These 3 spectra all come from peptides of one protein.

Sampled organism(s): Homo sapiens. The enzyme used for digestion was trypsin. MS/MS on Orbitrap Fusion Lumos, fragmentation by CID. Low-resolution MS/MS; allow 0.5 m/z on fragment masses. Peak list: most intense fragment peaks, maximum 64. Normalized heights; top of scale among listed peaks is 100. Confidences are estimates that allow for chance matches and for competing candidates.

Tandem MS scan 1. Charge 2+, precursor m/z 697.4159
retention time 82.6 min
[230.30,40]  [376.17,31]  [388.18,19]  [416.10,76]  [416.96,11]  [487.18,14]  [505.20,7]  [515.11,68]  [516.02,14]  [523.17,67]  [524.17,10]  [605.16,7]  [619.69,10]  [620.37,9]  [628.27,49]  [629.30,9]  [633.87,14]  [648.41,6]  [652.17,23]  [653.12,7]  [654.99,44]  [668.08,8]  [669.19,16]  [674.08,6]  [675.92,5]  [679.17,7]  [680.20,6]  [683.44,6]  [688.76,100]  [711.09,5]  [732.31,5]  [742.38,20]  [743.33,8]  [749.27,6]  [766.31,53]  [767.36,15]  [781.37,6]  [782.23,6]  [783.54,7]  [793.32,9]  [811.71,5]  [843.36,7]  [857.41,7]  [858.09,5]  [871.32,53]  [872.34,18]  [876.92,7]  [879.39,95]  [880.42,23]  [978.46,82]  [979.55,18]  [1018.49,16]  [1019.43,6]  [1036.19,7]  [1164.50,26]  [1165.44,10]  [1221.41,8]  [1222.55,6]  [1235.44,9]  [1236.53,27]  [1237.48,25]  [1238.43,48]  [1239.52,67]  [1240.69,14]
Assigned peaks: 376.17 y1, 388.18 a1, 416.10 b1, 416.96 b1 isotope, 487.18 a2, 505.20 y2-H2O, 515.11 b2, 516.02 b2 isotope, 523.17 y2, 524.17 y2 isotope, 628.27 b3, 629.30 b3 isotope, 652.17 y3, 653.12 y3 isotope, 688.76 precursor-H2O(2+), 742.38 b4, 743.33 b4 isotope, 749.27 y4-NH3, 766.31 y4, 767.36 y4 isotope, 843.36 a5, 871.32 b5, 872.34 b5 isotope, 879.39 y5, 880.42 y5 isotope, 978.46 y6, 979.55 y6 isotope, 1018.49 b6, 1019.43 b6 isotope
Potential peptides: {"[TMT6plex]-WVLNEFK[TMT6plex]": "99%"}

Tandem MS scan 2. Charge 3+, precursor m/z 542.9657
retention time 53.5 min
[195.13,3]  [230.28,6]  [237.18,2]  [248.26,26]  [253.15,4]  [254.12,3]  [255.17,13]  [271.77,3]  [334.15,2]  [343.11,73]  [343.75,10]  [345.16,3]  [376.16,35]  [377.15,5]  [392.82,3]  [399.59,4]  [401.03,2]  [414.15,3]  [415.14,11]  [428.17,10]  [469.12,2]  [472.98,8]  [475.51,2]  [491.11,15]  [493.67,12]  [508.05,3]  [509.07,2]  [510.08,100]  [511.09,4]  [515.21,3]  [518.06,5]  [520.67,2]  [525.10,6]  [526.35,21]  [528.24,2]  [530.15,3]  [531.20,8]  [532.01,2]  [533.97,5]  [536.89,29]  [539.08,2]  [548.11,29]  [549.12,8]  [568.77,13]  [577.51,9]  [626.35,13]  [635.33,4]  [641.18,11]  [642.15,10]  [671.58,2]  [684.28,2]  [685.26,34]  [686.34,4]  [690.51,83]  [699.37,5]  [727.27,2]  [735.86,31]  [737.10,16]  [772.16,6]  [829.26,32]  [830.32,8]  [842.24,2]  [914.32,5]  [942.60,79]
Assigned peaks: 343.11 y4(2+), 376.16 y1, 377.15 y1 isotope, 399.59 y5(2+), 415.14 b6(2+), 428.17 y6(2+), 472.98 b2, 491.11 y2, 493.67 y7(2+), 530.15 y3-H2O, 531.20 y3-NH3 or b8-H2O(2+), 536.89 precursor-H2O(3+), 548.11 y3, 549.12 y3 isotope, 568.77 b9(2+) or y9-H2O(2+), 577.51 y9(2+), 626.35 b10(2+), 641.18 b4, 685.26 y4, 686.34 y4 isotope, 772.16 b5, 829.26 b6, 830.32 b6 isotope
Potential peptides: {"[TMT6plex]-GWPAMGIHGDK[TMT6plex]": "99%"}

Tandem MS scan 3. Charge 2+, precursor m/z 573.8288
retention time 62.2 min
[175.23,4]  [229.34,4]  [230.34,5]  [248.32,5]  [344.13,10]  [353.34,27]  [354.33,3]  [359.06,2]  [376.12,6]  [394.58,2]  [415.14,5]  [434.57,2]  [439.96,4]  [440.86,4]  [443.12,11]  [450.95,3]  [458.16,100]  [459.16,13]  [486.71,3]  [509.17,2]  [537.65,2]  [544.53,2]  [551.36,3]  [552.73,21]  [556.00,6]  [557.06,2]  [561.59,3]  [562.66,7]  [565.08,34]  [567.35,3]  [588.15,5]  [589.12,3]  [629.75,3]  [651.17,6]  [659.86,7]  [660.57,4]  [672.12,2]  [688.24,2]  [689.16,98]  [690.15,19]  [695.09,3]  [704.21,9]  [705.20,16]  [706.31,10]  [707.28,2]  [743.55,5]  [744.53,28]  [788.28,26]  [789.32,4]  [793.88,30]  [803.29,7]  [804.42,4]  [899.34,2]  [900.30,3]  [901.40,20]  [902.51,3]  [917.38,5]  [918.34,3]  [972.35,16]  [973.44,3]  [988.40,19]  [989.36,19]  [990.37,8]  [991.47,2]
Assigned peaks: 344.13 b1, 359.06 y3, 415.14 a2, 443.12 b2, 458.16 y4, 459.16 y4 isotope, 565.08 precursor-H2O(2+), 672.12 b4-NH3, 689.16 b4, 690.15 b4 isotope, 704.21 y6, 788.28 b5, 789.32 b5 isotope, 803.29 y7, 804.42 y7 isotope, 901.40 b6, 902.51 b6 isotope, 972.35 b7, 973.44 b7 isotope
Potential peptides: {"[TMT6plex]-NVMDVIAR": "98%"}

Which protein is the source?
Probable ATP-dependent RNA helicase DDX5 (DDX5, P17844).

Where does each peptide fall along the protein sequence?
NVMDVIAR (104-111), GWPAMGIHGDK (365-375), WVLNEFK (382-388).

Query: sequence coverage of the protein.
Coverage: 26 of 614 residues, 4%.